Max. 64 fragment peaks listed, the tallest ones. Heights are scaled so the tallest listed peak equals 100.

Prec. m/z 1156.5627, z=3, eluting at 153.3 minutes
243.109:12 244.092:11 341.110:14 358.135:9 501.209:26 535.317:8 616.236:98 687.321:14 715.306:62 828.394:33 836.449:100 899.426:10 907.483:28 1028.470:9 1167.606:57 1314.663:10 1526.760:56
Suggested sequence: (pyro)-QFGGQDVLAELGTATENLNPDFPYAPGFSTLSK
Conf.: probable
Modifications: cyclisation to pyroglutamate on the N-terminus
Formula: C157H231N37O52
Calculated mass: 3466.6569 Da
Share of listed intensity explained: 95%
Backbone bonds with an ion: 12 of 32
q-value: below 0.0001
Matched peaks: 243.11 is internal-GGQ, 244.09 is internal-QD, 358.14 is internal-GGQD, 501.21 is b5, 535.32 is y5, 616.24 is b6, 715.31 is b7, 828.39 is b8, 836.45 is y8, 899.43 is b9, 907.48 is y9, 1028.47 is b10, 1167.61 is y11, 1314.66 is y12, 1526.76 is y14

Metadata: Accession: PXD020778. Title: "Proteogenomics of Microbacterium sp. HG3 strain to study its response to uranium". Material from Microbacterium sp. was analysed. Sample conditions: strain: HG3. Digestion protease: trypsin. MS instrument: Q Exactive HF.